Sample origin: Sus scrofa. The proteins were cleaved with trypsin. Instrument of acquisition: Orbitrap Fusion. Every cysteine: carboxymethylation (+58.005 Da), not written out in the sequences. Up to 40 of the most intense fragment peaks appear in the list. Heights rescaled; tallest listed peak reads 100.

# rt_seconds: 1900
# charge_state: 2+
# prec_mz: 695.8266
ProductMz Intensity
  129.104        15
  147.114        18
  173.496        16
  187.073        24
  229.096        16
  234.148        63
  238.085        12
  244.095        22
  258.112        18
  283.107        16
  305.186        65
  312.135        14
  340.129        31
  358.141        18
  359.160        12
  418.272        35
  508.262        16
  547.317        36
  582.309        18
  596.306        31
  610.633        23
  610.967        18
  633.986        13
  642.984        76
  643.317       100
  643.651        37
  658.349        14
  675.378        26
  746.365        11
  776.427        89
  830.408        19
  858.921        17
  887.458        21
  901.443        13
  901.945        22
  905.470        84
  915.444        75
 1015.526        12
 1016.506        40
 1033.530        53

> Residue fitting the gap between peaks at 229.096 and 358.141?
The residue matching the gap of 129.045 is glutamate (E), residue mass 129.043.

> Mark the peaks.
mz,ion
147.114,y1
234.148,y2
305.186,y3
418.272,y4
547.317,y5
675.378,y6
776.427,y7
905.470,y8
1033.530,y9
229.096,b4
358.141,b5
129.104,y1-H2O
658.349,y6-NH3
887.458,y8-H2O
1015.526,y9-H2O
1016.506,y9-NH3
508.262,y9-H2O 2+
340.129,b5-H2O
187.073,GE internal
244.095,GGE internal
258.112,EQ internal
359.160,QET internal

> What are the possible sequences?
GGGGEQETQELASK (0.99)

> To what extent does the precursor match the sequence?
A theoretical m/z of 695.8259 puts the error at +1.0 ppm.

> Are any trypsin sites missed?
No missed sites.